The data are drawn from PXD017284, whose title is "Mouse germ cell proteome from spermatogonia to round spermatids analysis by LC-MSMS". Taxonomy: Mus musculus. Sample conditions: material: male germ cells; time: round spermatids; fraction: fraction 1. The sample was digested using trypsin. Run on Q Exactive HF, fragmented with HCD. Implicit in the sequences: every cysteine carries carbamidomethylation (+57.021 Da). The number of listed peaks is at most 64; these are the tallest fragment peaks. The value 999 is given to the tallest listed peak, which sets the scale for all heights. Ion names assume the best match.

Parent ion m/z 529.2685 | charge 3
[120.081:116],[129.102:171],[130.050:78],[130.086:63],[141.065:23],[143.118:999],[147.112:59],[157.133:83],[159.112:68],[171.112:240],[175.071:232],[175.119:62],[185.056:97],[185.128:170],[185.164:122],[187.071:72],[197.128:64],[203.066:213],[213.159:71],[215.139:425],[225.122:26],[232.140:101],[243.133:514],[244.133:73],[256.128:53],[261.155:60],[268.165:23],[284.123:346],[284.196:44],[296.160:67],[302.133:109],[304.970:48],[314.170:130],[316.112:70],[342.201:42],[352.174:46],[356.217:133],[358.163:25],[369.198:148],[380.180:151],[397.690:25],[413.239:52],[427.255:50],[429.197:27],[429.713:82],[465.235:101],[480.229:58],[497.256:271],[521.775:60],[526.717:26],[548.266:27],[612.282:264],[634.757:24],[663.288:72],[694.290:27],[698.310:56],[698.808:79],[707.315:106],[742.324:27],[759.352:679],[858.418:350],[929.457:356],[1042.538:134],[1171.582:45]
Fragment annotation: 175.119 (y(1)) | 232.140 (y(2)) | 369.198 (y(3)) | 497.256 (y(4)) | 612.282 (y(5)) | 759.352 (y(6)) | 380.180 (y(6) 2+) | 858.418 (y(7)) | 429.713 (y(7) 2+) | 929.457 (y(8)) | 465.235 (y(8) 2+) | 1042.538 (y(9)) | 521.775 (y(9) 2+) | 1171.582 (y(10)) | 203.066 (b(2)) | 302.133 (b(3)) | 352.174 (y(3)-NH3) | 480.229 (y(4)-NH3) | 742.324 (y(6)-NH3) | 185.056 (b(2)-H2O) | 284.123 (b(3)-H2O) | 175.071 (a(2)) | 143.118 (int. AV-CO) | 157.133 (int. LA-CO) | 171.112 (int. AV) | 185.128 (int. LA) | 185.164 (int. VL-CO) | 213.159 (int. VL) | 215.139 (int. LE-CO) | 225.122 (int. LE-H2O) | 243.133 (int. LE) | 284.196 (int. LAV) | 296.160 (int. ELA-H2O) | 314.170 (int. ELA) | 342.201 (int. VLE) | 356.217 (int. LEL) | 413.239 (int. ELAV) | 427.255 (int. LELA) | 120.081 (Imm-F)
Possible sequences:
1. DSVLELAVFDQHGR (confidence 99%)
PTMs: none | Molecular formula: C69H108N20O23 | Error: -3.7 ppm | Matched intensity: 84% | Protein: Nuclear pore membrane glycoprotein 210-like (Nup210l, Q9D2F7) | Protein positions: 791-804 | Measured neutral mass: 1584.784 Da | Stretches of unproven order: D1-S2